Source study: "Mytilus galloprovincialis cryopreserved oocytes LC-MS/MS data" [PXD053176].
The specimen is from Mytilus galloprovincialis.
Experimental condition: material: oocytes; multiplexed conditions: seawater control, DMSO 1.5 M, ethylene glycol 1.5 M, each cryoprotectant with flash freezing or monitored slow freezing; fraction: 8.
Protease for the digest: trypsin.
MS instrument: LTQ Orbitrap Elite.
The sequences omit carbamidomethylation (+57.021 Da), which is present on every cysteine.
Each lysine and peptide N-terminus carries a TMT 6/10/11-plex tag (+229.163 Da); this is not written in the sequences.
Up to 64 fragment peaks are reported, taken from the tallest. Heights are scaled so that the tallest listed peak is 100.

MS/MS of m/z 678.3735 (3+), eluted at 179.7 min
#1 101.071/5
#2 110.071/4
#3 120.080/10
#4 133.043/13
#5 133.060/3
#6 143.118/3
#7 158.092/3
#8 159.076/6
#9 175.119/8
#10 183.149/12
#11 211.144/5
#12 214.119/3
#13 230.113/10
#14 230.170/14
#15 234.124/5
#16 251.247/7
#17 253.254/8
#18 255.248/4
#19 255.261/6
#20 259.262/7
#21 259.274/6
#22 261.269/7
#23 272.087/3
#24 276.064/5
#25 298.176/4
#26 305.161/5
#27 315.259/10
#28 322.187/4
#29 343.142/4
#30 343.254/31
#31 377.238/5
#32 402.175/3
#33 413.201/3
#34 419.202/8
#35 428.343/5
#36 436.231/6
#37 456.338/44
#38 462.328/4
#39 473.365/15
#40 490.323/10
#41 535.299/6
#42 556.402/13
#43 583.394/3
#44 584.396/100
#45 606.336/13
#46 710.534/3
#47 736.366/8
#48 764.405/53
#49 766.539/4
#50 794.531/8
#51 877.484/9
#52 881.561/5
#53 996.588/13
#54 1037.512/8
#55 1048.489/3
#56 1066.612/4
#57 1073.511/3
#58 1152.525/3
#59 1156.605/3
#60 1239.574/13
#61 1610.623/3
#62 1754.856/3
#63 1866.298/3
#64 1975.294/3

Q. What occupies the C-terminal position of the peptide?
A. Arginine, R.

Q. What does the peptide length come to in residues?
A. Its length is 16 residues.

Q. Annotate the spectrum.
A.
- y1 +R, 175.119
- y2 +F, 322.187
- y3 +N, 436.231
- y4 +V, 535.299
- y5 +A, 606.336
- y7 +SA, 764.405
- y8 +I, 877.484
- y9 +C, 1037.512
- y11 +SD, 1239.574
- b1 +L, 343.254
- b2 +L, 456.338
- b3 +Q, 584.396
- b5 +PL, 794.531
- b6 +S, 881.561
- b7 +D, 996.588
- b8 +C, 1156.605
- y1-NH3, 158.092
- y2-NH3, 305.161
- y3-NH3, 419.202
- a1, 315.259
- a2, 428.343
- a3, 556.402
- a5, 766.539
- int. SA, 159.076
- int. PL-CO, 183.149
- int. PL, 211.144
- int. VN, 214.119
- int. SAA, 230.113
- int. DC, 276.064
- int. PLS, 298.176
- int. PLSD, 413.201
- imm. Q, 101.071
- imm. F, 120.080
- imm. C(cam), 133.043
- whole tag, 230.170

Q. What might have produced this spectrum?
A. {"LLQPLSDCISAAVNFR": "99%"}

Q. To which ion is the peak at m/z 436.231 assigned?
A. The ion at m/z 436.231 is y3, corresponding to the last 3 residues (NFR), charge 1+.

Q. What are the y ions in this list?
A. y1, y2, y3, y4, y5, y7, y8, y9 and y11.